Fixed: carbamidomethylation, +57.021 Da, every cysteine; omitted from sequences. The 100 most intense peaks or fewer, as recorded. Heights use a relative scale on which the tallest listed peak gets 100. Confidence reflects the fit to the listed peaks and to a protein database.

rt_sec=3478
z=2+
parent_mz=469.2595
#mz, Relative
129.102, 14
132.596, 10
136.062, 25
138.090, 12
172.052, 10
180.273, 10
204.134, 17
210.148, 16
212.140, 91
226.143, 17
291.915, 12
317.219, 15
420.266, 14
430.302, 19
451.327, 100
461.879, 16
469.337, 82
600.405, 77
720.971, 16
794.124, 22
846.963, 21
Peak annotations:
204.13,y2 +GK
317.22,y3 +L
430.30,y4 +L
600.41,y6 +GL
129.10,y1-H2O
420.27,prec-H3PO4²⁺
Top candidate: GS[+79.9663]IGLLLGK
Probability: 99%
Modifications: phosphorylation on S2
Formula: C39H73N10O14P
Calculated monoisotopic mass: 936.5045 Da
Intensity explained: 25%
Bond coverage: 4 of 8
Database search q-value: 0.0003
Protein: Angiomotin-like protein 1 (AMOTL1, Q8IY63)
Measured neutral mass: 936.504 Da

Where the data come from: This one is from Homo sapiens. Urea lysis, trypsin digestion, Oasis HLB desalting, TiO2 phosphopeptide enrichment; LC-MS/MS on Dionex UltiMate 3000 with Q Exactive Plus, 60 min gradient, data-dependent HCD acquisition. The sample: material: cancer cell line. Proteolytic enzyme: trypsin. The mass spectrometer used for acquisition was Q Exactive Plus.